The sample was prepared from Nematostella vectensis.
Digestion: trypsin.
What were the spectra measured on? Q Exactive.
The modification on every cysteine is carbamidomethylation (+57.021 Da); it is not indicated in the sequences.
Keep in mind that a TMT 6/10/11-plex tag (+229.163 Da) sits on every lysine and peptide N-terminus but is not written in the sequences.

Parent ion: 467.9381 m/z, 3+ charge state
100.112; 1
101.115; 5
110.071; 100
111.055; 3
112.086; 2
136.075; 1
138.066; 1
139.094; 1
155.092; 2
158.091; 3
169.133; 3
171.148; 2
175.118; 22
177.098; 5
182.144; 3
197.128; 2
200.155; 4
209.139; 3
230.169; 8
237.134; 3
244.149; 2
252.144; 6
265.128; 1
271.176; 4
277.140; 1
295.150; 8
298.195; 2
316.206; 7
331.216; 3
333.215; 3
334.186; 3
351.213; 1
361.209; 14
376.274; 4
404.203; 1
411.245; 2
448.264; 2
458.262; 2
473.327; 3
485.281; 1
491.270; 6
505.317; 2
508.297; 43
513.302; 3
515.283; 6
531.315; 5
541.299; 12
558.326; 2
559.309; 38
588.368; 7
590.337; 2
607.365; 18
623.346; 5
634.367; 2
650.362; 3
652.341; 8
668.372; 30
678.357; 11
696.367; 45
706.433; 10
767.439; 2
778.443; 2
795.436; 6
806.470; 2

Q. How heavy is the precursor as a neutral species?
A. 1400.792 Da, which is the difference m/z − 1.00728 multiplied by 3.

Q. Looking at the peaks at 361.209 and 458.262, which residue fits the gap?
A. The distance between the peaks is 97.053, which fits the residue mass of proline (P), 97.053.

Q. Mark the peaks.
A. {"110.07": "imm H", "112.09": "imm R-NH3", "158.09": "y1-NH3", "169.13": "internal VP-CO", "175.12": "y1", "197.13": "internal VP", "209.14": "internal HV-CO", "230.17": "whole tag", "237.13": "internal HV", "295.15": "y2-NH3", "333.22": "a1", "334.19": "internal PVH", "361.21": "b1", "411.25": "y3", "458.26": "b2", "491.27": "y4-NH3", "508.30": "y4", "531.32": "a3", "541.30": "b3-H2O", "559.31": "b3", "590.34": "y5-NH3", "607.37": "y5", "668.37": "a4", "678.36": "b4-H2O", "696.37": "b4", "706.43": "y6", "767.44": "a5", "795.44": "b5"}

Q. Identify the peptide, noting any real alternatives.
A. MPTHVVPVHR (very strong)

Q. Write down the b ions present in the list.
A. b1, b2, b3, b4 and b5.

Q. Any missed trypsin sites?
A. No missed cleavages.

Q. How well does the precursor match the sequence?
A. The calculated m/z is 467.9377, so the error is +0.8 ppm.

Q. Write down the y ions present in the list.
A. y1, y3, y4, y5 and y6.